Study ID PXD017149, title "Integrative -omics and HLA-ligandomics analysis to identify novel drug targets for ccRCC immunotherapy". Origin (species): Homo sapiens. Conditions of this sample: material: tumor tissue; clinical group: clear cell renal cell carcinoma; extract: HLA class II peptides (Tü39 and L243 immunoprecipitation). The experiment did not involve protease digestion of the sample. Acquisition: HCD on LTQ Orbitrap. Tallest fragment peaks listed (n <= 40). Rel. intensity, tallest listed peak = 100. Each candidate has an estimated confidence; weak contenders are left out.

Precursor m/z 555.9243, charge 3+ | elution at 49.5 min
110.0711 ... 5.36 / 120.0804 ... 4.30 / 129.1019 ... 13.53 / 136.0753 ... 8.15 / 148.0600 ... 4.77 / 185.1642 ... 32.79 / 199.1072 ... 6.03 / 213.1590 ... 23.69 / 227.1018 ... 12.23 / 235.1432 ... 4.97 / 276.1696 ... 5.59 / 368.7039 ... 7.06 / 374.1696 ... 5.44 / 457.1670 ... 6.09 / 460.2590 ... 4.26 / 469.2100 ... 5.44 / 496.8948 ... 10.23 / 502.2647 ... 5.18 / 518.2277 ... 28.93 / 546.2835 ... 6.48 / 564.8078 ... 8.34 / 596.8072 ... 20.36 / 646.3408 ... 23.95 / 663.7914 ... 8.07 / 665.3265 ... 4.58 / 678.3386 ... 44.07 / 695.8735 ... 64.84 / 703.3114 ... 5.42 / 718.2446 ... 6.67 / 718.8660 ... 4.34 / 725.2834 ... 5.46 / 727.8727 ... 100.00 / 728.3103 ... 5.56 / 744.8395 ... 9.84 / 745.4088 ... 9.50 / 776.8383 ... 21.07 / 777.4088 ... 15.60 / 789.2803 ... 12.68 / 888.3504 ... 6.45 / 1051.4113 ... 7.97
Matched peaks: {"148.0600": "y(1)", "457.1670": "y(4)", "718.2446": "y(6)", "789.2803": "y(7)", "888.3504": "y(8)", "1051.4113": "y(9)", "663.7914": "y(11)^2", "728.3103": "y(12)^2", "776.8383": "y(13)^2", "518.2277": "y(13)^3", "725.2834": "y(7)-CH4SO", "744.8395": "y(13)-CH4SO^2", "110.0711": "imm H", "120.0804": "imm F", "136.0753": "imm Y"}
Likeliest peptide: IPEFKYVANM[Oxidation]HGDE
Confidence: very high, 99%
Mods: oxidation on M10; Molecular formula: C74H108N18O24S; Matched intensity: 24%; Backbone bonds with an ion: 9 of 13; Protein's organism: Homo sapiens; Observed mass: 1664.751 Da